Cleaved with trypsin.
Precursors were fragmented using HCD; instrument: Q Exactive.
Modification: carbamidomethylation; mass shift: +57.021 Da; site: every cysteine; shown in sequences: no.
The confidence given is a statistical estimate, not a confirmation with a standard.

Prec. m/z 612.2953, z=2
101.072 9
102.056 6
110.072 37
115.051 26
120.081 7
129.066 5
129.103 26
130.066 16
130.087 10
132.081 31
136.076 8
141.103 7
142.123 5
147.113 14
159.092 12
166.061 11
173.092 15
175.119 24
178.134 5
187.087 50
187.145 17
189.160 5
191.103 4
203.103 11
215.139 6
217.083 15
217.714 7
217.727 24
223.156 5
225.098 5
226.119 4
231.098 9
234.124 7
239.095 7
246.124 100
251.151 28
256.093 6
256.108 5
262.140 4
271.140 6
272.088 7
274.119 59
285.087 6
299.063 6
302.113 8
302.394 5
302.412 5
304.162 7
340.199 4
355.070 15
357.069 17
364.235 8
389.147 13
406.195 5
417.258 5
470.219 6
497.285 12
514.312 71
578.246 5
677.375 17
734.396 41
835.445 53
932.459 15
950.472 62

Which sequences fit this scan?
{"SWDTGYPK(+114.04)R": "confident, 99%"}

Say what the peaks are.
246.124 is a2 | 514.312 is y3 | 950.472 is y7 | 274.119 is b2 | 835.445 is y6 | 734.396 is y5 | 175.119 is y1 | 677.375 is y4 | 217.083 is int(DT) | 932.459 is y7-H2O | 389.147 is b3 | 497.285 is y3-NH3 | 159.092 is imm(W) | 302.113 is int(WD) | 136.076 is imm(Y) | 256.108 is b2-H2O | 417.258 is y2 | 340.199 is int(PK(+114.04))

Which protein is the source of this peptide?
Noelin-2 (OLFM2, O95897), residues 360 to 368.

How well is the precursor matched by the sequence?
Error in ppm: +2.4 (calculated m/z 612.2938).

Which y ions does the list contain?
y1, y2, y3, y4, y5, y6 and y7.